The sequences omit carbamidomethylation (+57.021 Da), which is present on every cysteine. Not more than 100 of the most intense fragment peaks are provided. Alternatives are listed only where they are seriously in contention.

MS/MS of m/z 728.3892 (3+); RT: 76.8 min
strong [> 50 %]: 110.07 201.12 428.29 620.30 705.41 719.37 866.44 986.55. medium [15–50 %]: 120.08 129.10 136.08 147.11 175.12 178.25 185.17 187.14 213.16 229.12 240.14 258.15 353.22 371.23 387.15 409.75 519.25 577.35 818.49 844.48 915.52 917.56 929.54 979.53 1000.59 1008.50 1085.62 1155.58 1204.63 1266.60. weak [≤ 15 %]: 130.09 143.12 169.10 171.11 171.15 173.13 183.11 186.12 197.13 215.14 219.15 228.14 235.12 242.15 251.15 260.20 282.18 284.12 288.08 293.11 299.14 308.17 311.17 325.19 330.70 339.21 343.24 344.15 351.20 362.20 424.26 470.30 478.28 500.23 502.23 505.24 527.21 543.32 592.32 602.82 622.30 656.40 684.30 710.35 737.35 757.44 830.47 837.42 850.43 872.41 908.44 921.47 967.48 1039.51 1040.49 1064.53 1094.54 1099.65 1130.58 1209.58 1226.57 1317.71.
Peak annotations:
110.07	Imm-H
120.08	Imm-F
143.12	a2
171.11	b2
175.12	y1
288.08	internal GDD
308.17	b3
344.15	internal DDL
387.15	internal VGDD
409.75	b7²⁺
478.28	b4
502.23	y4-NH3
519.25	y4
577.35	b5
602.82	b11²⁺
620.30	y5
705.41	b6
719.37	y6
818.49	b7
866.44	y7
917.56	b8
979.53	y8
1094.54	y9
1204.63	b11
1209.58	y10
1266.60	y11
1317.71	b12
Suggested sequence: LGHK(ac)VQLVGDDLFVTNTER
Confidence in the match: 90%
PTMs: acetylation on K4
Monoisotopic mass: 2182.1382 Da
Error: +3.5 ppm
Intensity explained: 40%
Backbone bonds with an ion: 15 of 18
Neutral mass: 2182.146 Da
Order not fixed by the main ion series: L1-G2, N16-E18

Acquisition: Sample from Moorella thermoacetica ATCC 39073. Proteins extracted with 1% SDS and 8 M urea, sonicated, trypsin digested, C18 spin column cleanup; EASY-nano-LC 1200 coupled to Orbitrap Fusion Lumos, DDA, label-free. The sample: strain: ATCC 39073. Digested with trypsin. Instrument and fragmentation method: Orbitrap Fusion Lumos, HCD.